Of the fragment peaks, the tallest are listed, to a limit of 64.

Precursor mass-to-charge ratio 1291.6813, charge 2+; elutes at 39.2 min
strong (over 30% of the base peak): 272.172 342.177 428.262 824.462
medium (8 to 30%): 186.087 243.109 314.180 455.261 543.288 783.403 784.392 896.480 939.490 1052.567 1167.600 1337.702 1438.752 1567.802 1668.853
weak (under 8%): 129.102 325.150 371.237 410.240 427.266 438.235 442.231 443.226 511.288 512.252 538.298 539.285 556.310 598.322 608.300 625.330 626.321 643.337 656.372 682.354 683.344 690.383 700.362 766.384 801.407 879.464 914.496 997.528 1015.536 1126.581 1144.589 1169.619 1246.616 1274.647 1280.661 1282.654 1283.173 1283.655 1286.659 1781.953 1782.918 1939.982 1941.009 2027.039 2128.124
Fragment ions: 272.172 = y2; 371.237 = y3; 428.262 = y4; 543.288 = y5; 656.372 = y6; 824.462 = y8; 939.490 = y9; 1052.567 = y10; 1167.600 = y11; 1337.702 = y13; 1438.752 = y14; 1567.802 = y15; 784.392 = y15(2+); 1668.853 = y16; 1781.953 = y17; 1939.982 = y19; 2027.039 = y20; 186.087 = b2; 243.109 = b3; 342.177 = b4; 455.261 = b5; 556.310 = b6; 643.337 = b7; 700.362 = b8; 801.407 = b9; 914.496 = b10; 1015.536 = b11; 1144.589 = b12; 325.150 = b4-NH3; 438.235 = b5-NH3; 538.298 = b6-H2O; 539.285 = b6-NH3; 625.330 = b7-H2O; 626.321 = b7-NH3; 682.354 = b8-H2O; 683.344 = b8-NH3; 783.403 = b9-H2O; 896.480 = b10-H2O; 997.528 = b11-H2O; 1126.581 = b12-H2O; 314.180 = a4; 427.266 = a5; 1282.654 = precursor-H2O(2+); 1283.173 = precursor-NH3(2+)
Proposed sequence: NAGVITSGTITETGLDLDPAIDGVPR, 0.90
Formula: C110H184N30O41; Theoretical neutral mass: 2581.3235 Da; Mass error: +9.5 ppm; Intensity explained: 88%; Bonds covered: 21 of 25; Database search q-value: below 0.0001; Protein: Lipoprotein (Amuc_0341, B2UMX4); Measured neutral mass: 2581.348 Da

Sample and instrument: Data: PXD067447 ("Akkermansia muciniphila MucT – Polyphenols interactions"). Sample origin: Akkermansia muciniphila ATCC BAA-835. Conditions of this sample: strain: MucT (ATCC BAA-835); material: cells; medium: basal medium; treatment: vehicle control; time: 12 h. The protease here was trypsin. Spectra were recorded on Orbitrap Exploris 480 using HCD fragmentation.